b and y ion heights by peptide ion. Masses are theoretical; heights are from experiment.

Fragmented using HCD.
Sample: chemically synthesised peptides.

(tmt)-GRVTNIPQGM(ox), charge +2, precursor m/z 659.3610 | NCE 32
166.05 [120] [y1]
223.07 [180] [y2]
351.13 [40] [y3]
379.23 [130] [b5++]
435.77 [320] [b6++]
443.29 [40] [b2]
448.19 [729] [y4]
484.30 [390] [b7++]
542.36 [20] [b3]
548.33 [729] [b8++]
561.27 [50] [y5]
576.84 [529] [b9++]
643.41 [40] [b4]
757.45 [310] [b5]
870.54 [999] [b6]
1095.65 [250] [b8]
1152.67 [80] [b9]

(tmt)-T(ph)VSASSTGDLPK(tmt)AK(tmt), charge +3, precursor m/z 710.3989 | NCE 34
376.28 [70] [y1]
411.18 [140] [b1]
447.31 [60] [y2]
451.32 [380] [y4++]
507.86 [999] [y5++]
510.25 [20] [b2]
565.37 [30] [y6++]
593.88 [40] [y7++]
597.28 [10] [b3]
644.41 [30] [y8++]
668.32 [20] [b4]
731.44 [60] [y10++]
766.96 [50] [y11++]
804.57 [10] [y3]
810.47 [90] [y12++]
860.01 [100] [y13++]
901.62 [60] [y4]
1115.48 [50] [b9]

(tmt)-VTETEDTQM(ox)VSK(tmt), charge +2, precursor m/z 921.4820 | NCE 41
329.24 [899] [b1]
376.28 [689] [y1]
430.29 [509] [b2]
463.31 [919] [y2]
559.33 [649] [b3]
562.38 [370] [y3]
660.38 [330] [b4]
789.42 [340] [b5]
904.45 [999] [b6]
1005.49 [310] [b7]
1133.55 [330] [b8]